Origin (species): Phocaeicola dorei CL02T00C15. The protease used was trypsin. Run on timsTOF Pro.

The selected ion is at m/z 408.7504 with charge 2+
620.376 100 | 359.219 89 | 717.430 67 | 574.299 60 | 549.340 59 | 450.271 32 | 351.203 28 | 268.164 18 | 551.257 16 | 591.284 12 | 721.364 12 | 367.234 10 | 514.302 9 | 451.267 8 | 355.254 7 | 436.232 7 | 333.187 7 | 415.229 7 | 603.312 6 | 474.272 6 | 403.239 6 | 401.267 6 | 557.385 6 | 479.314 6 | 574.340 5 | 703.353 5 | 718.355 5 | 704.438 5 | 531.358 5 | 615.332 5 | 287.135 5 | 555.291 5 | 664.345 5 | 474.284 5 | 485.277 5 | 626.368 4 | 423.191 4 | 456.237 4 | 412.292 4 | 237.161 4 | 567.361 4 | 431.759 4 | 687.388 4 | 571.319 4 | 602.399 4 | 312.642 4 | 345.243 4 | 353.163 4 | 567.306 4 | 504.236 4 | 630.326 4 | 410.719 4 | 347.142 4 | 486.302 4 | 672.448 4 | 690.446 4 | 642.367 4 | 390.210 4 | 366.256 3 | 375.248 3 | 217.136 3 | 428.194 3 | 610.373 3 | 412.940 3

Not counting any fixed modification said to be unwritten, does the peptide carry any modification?
None to report.

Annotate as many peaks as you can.
268.164 b3, 351.203 y3, 359.219 y7 2+, 367.234 b4, 450.271 y4, 514.302 internal PAVVF, 549.340 y5, 620.376 y6, 717.430 y7

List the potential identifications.
VPAVVFGK
ID confidence: 0.99

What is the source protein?
1-(5-phosphoribosyl)-5-[(5-phosphoribosylamino)methylideneamino] imidazole-4-carboxamide isomerase (hisA, A0A5C6KTE9), residues 216 to 223.